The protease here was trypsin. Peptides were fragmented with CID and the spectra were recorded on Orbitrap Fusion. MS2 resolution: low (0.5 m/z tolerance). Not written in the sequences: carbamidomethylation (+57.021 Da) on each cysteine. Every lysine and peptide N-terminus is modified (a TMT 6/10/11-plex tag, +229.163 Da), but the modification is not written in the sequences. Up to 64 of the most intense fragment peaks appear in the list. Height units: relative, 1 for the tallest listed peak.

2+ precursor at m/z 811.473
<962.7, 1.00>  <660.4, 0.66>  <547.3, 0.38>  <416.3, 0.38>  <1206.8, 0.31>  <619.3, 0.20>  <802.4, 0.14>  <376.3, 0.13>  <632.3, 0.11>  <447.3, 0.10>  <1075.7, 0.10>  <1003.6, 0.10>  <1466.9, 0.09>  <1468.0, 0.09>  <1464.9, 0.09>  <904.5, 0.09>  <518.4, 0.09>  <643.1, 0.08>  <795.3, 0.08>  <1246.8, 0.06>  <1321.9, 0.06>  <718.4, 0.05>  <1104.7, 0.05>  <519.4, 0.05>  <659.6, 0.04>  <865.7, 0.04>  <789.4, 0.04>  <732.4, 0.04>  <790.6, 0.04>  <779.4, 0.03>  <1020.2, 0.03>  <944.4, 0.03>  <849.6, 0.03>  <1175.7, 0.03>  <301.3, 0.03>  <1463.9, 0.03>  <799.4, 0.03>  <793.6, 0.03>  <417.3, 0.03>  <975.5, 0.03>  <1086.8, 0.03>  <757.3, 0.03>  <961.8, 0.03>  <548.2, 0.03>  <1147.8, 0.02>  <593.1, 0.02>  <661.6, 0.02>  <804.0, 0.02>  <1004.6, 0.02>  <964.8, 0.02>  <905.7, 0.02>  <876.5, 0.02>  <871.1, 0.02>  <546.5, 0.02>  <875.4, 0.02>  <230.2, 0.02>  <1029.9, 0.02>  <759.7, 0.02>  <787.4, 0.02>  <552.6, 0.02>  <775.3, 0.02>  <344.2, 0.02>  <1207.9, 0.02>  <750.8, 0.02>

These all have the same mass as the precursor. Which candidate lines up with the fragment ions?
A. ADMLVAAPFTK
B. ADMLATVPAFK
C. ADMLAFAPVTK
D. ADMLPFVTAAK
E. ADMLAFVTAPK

D
Per candidate, the matched b and y ions number 12 for A, 12 for B, 11 for C, 21 for D and 11 for E.

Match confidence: 99%
Ion assignments: 301.3 [b1], 376.3 [y1], 416.3 [b2], 417.3 [b2+i], 447.3 [y2], 518.4 [y3], 547.3 [b3], 548.2 [b3+i], 619.3 [y4], 632.3 [a4], 660.4 [b4], 661.6 [y10(2+)], 718.4 [y5], 757.3 [b5], 802.4 [p-H2O(2+)], 865.7 [y6], 876.5 [a6], 904.5 [b6], 905.7 [b6+i], 962.7 [y7], 1003.6 [b7], 1004.6 [b7+i], 1075.7 [y8], 1104.7 [b8], 1175.7 [b9], 1206.8 [y9], 1207.9 [y9+i], 1246.8 [b10], 1321.9 [y10]